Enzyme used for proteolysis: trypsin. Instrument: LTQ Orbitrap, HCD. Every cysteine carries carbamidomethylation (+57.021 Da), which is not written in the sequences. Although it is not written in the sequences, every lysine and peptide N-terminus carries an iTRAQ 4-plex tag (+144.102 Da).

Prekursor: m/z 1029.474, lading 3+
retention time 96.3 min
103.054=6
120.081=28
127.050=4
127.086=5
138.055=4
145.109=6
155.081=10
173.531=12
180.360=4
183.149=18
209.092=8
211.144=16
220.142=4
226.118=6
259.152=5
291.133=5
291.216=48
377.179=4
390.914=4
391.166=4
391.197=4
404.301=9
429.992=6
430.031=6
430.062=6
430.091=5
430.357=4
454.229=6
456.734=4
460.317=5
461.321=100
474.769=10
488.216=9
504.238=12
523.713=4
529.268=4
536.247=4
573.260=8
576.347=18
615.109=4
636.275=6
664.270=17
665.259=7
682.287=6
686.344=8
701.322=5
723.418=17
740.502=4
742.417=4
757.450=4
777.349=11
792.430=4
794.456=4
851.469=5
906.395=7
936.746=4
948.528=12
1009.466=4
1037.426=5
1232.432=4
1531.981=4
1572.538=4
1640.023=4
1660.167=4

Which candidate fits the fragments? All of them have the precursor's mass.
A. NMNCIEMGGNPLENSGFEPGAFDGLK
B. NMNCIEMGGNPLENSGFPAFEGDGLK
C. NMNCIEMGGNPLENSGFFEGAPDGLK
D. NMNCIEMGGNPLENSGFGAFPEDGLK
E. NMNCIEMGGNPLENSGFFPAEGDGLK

Final answer: A, NMNCIEMGGNPLENSGFEPGAFDGLK. Matched ions (b and y): 15 for A, 10 for B, 10 for C, 10 for D and 10 for E.

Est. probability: 0.99
Peak annotations: imm. F = 120.08, int. PG-28 = 127.09, cleaved tag = 145.11, int. PG = 155.08, int. PL-28 = 183.15, int. PL = 211.14, int. PGA = 226.12, b1 = 259.15, y1 = 291.22, y2 = 404.30, int. NPLE = 454.23, y3 = 461.32, y8^2 = 474.77, int. PGAFD = 488.22, b3 = 504.24, y4 = 576.35, a4 = 636.28, b4 = 664.27, y5 = 723.42, b5 = 777.35, y6 = 794.46, y7 = 851.47, b6 = 906.40, y8 = 948.53, b7 = 1037.43